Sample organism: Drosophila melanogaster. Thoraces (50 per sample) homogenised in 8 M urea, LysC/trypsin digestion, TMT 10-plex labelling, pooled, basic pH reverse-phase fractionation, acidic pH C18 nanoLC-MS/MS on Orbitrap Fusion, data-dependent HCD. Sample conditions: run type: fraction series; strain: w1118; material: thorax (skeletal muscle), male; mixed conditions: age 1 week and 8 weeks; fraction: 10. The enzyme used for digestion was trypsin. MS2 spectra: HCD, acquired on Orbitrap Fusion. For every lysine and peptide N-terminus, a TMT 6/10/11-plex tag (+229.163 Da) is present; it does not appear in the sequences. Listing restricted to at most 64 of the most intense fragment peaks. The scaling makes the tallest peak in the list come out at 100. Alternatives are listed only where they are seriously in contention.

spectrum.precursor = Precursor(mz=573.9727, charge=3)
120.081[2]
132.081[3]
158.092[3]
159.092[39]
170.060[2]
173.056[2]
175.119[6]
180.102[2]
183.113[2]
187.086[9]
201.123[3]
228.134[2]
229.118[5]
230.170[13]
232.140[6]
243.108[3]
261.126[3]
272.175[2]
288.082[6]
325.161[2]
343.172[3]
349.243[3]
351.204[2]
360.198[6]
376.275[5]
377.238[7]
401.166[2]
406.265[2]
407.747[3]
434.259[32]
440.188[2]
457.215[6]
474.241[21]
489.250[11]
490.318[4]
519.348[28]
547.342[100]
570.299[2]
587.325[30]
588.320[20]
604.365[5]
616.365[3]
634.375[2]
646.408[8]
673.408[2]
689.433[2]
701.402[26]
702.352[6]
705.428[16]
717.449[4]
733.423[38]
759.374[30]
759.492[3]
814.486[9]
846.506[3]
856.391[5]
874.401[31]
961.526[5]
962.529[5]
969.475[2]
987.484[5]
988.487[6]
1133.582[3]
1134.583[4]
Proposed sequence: FGLWLDGDLNQGR
Reliability: 99%
Modifications: only the fixed ones; Monoisotopic mass: 1718.8943 Da; Intensity explained: 78%; Bond coverage: 12 of 12; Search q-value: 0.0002; Residues the ladder does not order: none
Fragment assignments:
120.081[2] F immonium
132.081[3] unknown
158.092[3] y1-NH3
159.092[39] W immonium
170.060[2] unknown
173.056[2] internal DG
175.119[6] y1
180.102[2] unknown
183.113[2] unknown
187.086[9] unknown
201.123[3] internal LD-CO
228.134[2] internal LN
229.118[5] internal LD
230.170[13] tag ion
232.140[6] y2
243.108[3] internal NQ
261.126[3] unknown
272.175[2] unknown
288.082[6] internal DGD
325.161[2] unknown
343.172[3] y3-NH3
349.243[3] a1
351.204[2] unknown
360.198[6] y3
376.275[5] unknown
377.238[7] b1
401.166[2] internal LDGD
406.265[2] a2
407.747[3] unknown
434.259[32] b2
440.188[2] unknown
457.215[6] y4-NH3
474.241[21] y4
489.250[11] unknown
490.318[4] unknown
519.348[28] a3
547.342[100] b3
570.299[2] y5-NH3
587.325[30] y5
588.320[20] unknown
604.365[5] unknown
616.365[3] unknown
634.375[2] unknown
646.408[8] unknown
673.408[2] unknown
689.433[2] unknown
701.402[26] unknown
702.352[6] y6
705.428[16] a4
717.449[4] unknown
733.423[38] b4
759.374[30] y7
759.492[3] unknown
814.486[9] unknown
846.506[3] b5
856.391[5] y8-H2O
874.401[31] y8
961.526[5] b6
962.529[5] b6 isotope
969.475[2] y9-H2O
987.484[5] y9
988.487[6] y9 isotope
1133.582[3] b8
1134.583[4] b8 isotope
Probable second peptide in the scan: GSDVIIM[+15.9949]LVGNK, 3+, precursor 574.01. Ions: y1 376.275, b3 489.250, y2 490.318, b4 588.320, y4 646.408, b5 701.402, y5 759.492, b6 814.486